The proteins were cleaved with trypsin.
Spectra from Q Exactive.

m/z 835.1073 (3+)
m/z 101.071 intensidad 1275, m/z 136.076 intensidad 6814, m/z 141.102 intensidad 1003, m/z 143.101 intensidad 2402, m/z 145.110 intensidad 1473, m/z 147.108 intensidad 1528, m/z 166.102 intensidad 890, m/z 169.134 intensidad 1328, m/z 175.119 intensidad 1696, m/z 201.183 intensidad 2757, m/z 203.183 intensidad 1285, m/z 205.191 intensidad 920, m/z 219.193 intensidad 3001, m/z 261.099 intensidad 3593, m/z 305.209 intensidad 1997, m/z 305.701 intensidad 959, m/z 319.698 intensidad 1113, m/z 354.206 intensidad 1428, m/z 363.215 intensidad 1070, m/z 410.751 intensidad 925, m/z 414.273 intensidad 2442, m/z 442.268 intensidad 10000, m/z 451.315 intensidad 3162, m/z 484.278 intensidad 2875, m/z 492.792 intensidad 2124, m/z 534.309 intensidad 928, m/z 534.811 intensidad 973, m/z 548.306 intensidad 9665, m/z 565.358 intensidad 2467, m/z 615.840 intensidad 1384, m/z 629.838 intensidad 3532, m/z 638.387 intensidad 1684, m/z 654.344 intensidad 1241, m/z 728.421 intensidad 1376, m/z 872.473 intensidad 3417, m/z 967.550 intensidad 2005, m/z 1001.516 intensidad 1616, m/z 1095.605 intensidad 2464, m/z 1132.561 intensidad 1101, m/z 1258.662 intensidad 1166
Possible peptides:
#1 [iTRAQ8plex]-HPVSLEQYLMEGSYNK[iTRAQ8plex], high
Calculated monoisotopic mass: 2502.3038 Da
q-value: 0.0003
Annotated peaks:
101.071,immonium Q
136.076,immonium Y
305.209,cleaved tag
319.698,b3^2
354.206,b4-H2O^2
363.215,b4^2
410.751,b5-H2O^2
414.273,a1
442.268,b1
451.315,y1
484.278,b6^2
548.306,b7^2
565.358,y2
629.838,b8^2
638.387,b3
654.344,int PVSLEQ
728.421,y3
872.473,y5
967.550,b6
1001.516,y6
1095.605,b7
1132.561,y7
1258.662,b8